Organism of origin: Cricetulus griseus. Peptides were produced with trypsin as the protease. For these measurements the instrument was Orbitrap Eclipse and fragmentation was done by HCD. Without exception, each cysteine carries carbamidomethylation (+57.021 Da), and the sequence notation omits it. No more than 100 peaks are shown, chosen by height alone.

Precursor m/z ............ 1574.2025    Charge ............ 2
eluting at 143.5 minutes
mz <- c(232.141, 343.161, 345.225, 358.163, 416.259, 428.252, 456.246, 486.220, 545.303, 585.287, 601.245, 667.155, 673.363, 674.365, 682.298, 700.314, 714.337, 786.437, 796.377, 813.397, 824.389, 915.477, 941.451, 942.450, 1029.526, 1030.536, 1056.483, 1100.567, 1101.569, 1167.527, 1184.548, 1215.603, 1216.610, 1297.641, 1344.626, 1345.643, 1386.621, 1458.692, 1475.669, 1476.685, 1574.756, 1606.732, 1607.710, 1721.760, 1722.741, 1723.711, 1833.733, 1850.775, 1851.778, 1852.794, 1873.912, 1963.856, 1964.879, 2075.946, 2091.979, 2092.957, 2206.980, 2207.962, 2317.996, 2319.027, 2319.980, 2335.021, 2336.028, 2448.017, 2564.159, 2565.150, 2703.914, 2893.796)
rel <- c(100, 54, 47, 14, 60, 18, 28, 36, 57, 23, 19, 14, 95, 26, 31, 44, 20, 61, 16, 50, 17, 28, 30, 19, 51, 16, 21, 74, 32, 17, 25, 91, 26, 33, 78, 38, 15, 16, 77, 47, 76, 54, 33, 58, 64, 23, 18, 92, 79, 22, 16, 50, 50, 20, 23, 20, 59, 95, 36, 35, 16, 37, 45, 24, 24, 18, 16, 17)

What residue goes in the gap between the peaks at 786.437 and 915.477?
The difference is 129.040, which corresponds to glutamate (E), residue mass 129.043.

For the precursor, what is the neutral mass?
By the relation M = (m/z − 1.00728) × 2, M is 3146.390 Da.

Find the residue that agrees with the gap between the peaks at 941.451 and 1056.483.
Spacing 115.032 -> aspartate (D), residue mass 115.027.

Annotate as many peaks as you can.
232.141 y2 +GR, 345.225 y3 +L, 416.259 y4 +A, 545.303 y5 +E, 673.363 y6 +Q, 786.437 y7 +I, 915.477 y8 +E, 1029.526 y9 +N, 1100.567 y10 +A, 1215.603 y11 +D, 1344.626 y12 +E, 1475.669 y13 +M, 1606.732 y14 +M, 1721.760 y15 +D, 1850.775 y16 +E, 1963.856 y17 +L, 2206.980 y19 +DQ, 2335.021 y20 +Q, 343.161 b3 +VDQ, 456.246 b4 +I, 585.287 b5 +E, 700.314 b6 +D, 813.397 b7 +L, 941.451 b8 +Q, 1056.483 b9 +D, 1184.548 b10 +Q, 1297.641 b11 +L, 1833.733 y16-NH3, 2317.996 y20-NH3, 682.298 b6-H2O, 796.377 b7-NH3, 1167.527 b10-NH3, 428.252 a4, 358.163 internal IED, 486.220 internal DQIE, 674.365 y6 isotope, 942.450 b8 isotope, 1030.536 y9 isotope, 1101.569 y10 isotope, 1216.610 y11 isotope, 1476.685 y13 isotope, 1851.778 y16 isotope, 1852.794 y16 2nd isotope, 2336.028 y20 isotope

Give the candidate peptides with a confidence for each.
  VDQIEDLQDQLEDMMEDANEIQEALGR	99%